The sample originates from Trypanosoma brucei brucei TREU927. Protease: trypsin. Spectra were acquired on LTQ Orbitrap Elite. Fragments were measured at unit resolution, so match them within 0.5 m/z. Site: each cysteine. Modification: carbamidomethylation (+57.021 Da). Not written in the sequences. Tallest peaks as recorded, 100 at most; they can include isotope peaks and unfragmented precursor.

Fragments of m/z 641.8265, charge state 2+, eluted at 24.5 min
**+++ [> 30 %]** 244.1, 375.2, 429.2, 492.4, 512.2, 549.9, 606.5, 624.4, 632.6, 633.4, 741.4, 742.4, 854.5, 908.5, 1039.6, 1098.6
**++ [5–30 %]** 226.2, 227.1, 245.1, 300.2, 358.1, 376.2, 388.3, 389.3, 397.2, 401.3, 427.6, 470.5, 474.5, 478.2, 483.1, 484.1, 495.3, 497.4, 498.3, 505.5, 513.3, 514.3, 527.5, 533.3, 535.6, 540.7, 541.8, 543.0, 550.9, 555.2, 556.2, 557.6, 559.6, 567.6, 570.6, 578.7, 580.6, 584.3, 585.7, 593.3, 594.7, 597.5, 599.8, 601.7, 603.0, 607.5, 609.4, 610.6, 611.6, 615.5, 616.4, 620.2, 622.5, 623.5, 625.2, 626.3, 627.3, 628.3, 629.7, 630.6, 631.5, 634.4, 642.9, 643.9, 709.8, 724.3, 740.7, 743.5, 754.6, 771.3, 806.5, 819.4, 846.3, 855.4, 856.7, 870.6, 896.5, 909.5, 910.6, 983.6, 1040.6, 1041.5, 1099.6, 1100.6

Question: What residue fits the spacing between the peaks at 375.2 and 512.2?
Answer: The residue matching the gap of 137.0 is histidine (H), residue mass 137.1.

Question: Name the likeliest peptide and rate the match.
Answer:
  ALDEITQHMPK (99%)

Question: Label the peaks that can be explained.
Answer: 549.9 is y9 2+; 741.4 is y6; 1039.6 is b9; 244.1 is y2; 492.4 is y8 2+; 632.6 is precursor-H2O 2+; 854.5 is y7; 1098.6 is y9; 375.2 is y3; 429.2 is b4; 606.5 is y10 2+; 742.4 is y6 isotope; 908.5 is b8; 512.2 is y4; 1040.6 is b9 isotope; 855.4 is y7 isotope; 909.5 is b8 isotope; 514.3 is a5; 1099.6 is y9 isotope; 226.2 is y2-H2O; 983.6 is y8; 300.2 is b3; 513.3 is y4 isotope; 358.1 is y3-NH3; 401.3 is a4; 724.3 is y6-NH3; 771.3 is b7; 376.2 is y3 isotope

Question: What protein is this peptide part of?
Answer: Uncharacterized protein (Tb04.2L9.800, Q581S8), residues 503 to 513.

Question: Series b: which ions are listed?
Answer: b3, b4, b7, b8 and b9.

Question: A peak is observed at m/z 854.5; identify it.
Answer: For m/z 854.5, the assignment is y7: the last 7 residues (ITQHMPK), charge 1+.

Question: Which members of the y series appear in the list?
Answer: y2, y3, y4, y6, y7, y8, y9 and y10.